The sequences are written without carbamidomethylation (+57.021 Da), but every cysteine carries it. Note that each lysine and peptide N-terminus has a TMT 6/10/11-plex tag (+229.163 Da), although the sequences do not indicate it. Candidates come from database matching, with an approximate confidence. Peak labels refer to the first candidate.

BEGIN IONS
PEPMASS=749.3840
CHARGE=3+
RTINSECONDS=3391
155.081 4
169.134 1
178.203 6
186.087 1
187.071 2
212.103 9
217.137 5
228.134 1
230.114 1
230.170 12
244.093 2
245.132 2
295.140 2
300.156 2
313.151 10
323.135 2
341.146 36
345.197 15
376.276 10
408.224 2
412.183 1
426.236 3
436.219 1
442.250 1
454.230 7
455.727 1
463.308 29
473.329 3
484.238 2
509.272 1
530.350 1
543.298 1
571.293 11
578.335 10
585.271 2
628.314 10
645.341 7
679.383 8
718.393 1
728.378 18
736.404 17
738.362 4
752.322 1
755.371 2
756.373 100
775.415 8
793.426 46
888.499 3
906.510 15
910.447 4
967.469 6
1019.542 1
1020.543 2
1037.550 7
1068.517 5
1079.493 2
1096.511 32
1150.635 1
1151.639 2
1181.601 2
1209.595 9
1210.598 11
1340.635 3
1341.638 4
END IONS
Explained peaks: y1 = 376.276; y2 = 463.308; y3 = 578.335; y4 = 679.383; y5 = 736.404; y6 = 793.426; y7 = 906.510; y8 = 1037.550; y9 = 1150.635; b1 = 345.197; b2 = 442.250; b3 = 571.293; b4 = 628.314; b5 = 756.373; b7 = 910.447; b8 = 967.469; b9 = 1096.511; b10 = 1209.595; b11 = 1340.635; y5-H2O = 718.393; y6-H2O = 775.415; y7-H2O = 888.499; y8-H2O = 1019.542; b5-H2O = 738.362; b9-NH3 = 1079.493; a3 = 543.298; a5 = 728.378; a9 = 1068.517; a10 = 1181.601; internal PG = 155.081; internal GQ = 186.087; internal EG = 187.071; internal PGG = 212.103; internal LM-CO = 217.137; internal LGG = 228.134; internal GGE = 244.093; internal LM = 245.132; internal GEL = 300.156; internal PGGE = 341.146; internal PEGQ = 412.183; internal PGGEL = 454.230; internal PGGELM = 585.271; tag ion = 230.170; b10 isotope = 1210.598; b11 isotope = 1341.638
Top hit: DPEGQPGGELMLGGTDSK
Assignment confidence: 0.99
PTMs: only the fixed ones
Calculated mass: 2245.1302 Da
Mass error: -0.0 ppm
Bond coverage: 16 of 17
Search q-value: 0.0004
Residues whose order the peaks leave open: P6-G7

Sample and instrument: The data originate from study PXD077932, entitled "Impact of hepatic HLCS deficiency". The specimen is from Mus musculus. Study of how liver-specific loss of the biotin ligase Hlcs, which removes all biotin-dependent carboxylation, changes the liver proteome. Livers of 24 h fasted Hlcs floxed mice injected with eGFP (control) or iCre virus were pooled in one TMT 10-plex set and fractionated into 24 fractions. Recorded for this sample: run type: fraction series; material: liver; genotype: Hlcs floxed; time: 24 h fasted; tmt mix: eGFP-injected control and iCre-injected Hlcs liver knockout; fraction: 19. Digestion was done with trypsin. The measurements used Orbitrap Fusion Lumos as the mass spectrometer and HCD for fragmentation.